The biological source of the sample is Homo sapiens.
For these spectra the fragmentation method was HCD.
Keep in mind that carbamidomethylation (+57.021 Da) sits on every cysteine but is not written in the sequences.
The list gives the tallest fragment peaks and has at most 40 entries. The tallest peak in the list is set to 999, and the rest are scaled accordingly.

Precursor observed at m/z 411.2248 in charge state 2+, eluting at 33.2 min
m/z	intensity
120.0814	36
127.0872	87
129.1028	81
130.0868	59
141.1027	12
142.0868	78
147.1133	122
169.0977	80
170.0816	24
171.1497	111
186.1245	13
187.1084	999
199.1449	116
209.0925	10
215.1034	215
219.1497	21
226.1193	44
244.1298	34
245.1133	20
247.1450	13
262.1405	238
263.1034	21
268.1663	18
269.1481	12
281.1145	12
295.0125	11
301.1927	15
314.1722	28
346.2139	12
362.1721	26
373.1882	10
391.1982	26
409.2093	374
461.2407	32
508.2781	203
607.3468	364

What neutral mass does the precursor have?
820.435 Da. Working: subtract the proton mass 1.00728 from the m/z, then multiply by 2.

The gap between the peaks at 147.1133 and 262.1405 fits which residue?
Observed difference: 115.0272. Matching residue: aspartate (D). Residue mass: 115.0269.

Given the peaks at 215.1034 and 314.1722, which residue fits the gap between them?
The residue matching the gap of 99.0688 is valine (V), residue mass 99.0684.

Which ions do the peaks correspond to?
a2 187.11
y3 409.21
y5 607.35
y2 262.14
b2 215.10
y4 508.28
y1 147.11
int. VV 199.14
int. VV-CO 171.15
y1-H2O 129.10
y1-NH3 130.09
imm. F 120.08
y2-H2O 244.13
int. VVFD 461.24
b3 314.17
y3-H2O 391.20
int. VFD 362.17
int. VF-CO 219.15
int. FD 263.10
y2-NH3 245.11
int. VF 247.15
int. VVF 346.21

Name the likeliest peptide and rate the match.
N[Deamidated]VVVFDK
Posterior probability: 99%

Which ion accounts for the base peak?
The signal at m/z 187.1084 corresponds to a2, namely the first 2 residues (NV), charge 1+, minus CO.

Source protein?
Protein disulfide-isomerase-like protein of the testis (PDILT, Q8N807), residues 398 to 404; the same sequence is also encoded elsewhere (other genes: 1).

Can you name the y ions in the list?
y1, y2, y3, y4 and y5.

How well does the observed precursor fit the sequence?
The error is +2.4 ppm, given a calculated m/z of 411.2238.